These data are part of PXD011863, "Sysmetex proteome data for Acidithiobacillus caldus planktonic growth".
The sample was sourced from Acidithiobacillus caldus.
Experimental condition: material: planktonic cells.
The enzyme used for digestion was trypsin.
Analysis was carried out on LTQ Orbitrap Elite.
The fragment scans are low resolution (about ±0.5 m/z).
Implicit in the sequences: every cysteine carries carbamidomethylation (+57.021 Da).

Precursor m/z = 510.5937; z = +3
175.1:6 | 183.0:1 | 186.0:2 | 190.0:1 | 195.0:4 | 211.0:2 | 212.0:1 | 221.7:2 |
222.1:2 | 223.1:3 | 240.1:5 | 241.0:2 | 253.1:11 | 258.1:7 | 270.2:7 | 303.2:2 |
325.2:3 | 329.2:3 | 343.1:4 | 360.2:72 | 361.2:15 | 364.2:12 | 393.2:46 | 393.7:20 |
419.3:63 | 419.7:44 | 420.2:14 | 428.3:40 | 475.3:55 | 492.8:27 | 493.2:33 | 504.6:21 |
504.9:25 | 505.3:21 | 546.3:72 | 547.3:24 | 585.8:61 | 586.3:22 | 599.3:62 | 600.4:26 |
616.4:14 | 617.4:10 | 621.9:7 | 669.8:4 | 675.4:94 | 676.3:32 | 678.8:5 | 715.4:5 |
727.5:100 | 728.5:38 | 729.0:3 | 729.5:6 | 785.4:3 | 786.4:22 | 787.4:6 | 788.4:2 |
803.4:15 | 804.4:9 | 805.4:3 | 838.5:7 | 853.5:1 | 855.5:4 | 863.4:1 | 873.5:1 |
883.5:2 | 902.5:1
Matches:
#1 LREAEKQEADGQR (99%)
PTMs: none
Chemical formula: C61H104N22O24
Calculated mass: 1528.7594 Da
Bond coverage: 9 of 12
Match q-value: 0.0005
Source protein: Chaperone protein ClpB (clpB, A0A1E7YLA4)
Observed mass: 1528.759 Da
Residues whose order the peaks leave open: L1-R2, E3-E5
Labelled peaks: 175.1 (y1+) | 253.1 (b2-NH3+) | 270.2 (b2+) | 303.2 (y2+) | 343.1 (y3-NH3+) | 360.2 (y3+) | 361.2 (y3+ isotope) | 364.2 (b6++) | 393.7 (y7-NH3++ or y7-H2O++) | 419.3 (b7-H2O++) | 428.3 (b7++) | 475.3 (y4+) | 493.2 (b8++) | 504.9 (parent-H2O+++) | 546.3 (y5+) | 547.3 (y5+ isotope) | 585.8 (b10++) | 599.3 (b5+) | 600.4 (b5+ isotope) | 621.9 (y11-H2O++) | 675.4 (y6+) | 676.3 (y6+ isotope) | 727.5 (b6+) | 728.5 (b6+ isotope) | 785.4 (y7-H2O+) | 803.4 (y7+) | 804.4 (y7+ isotope) | 838.5 (b7-NH3+) | 855.5 (b7+)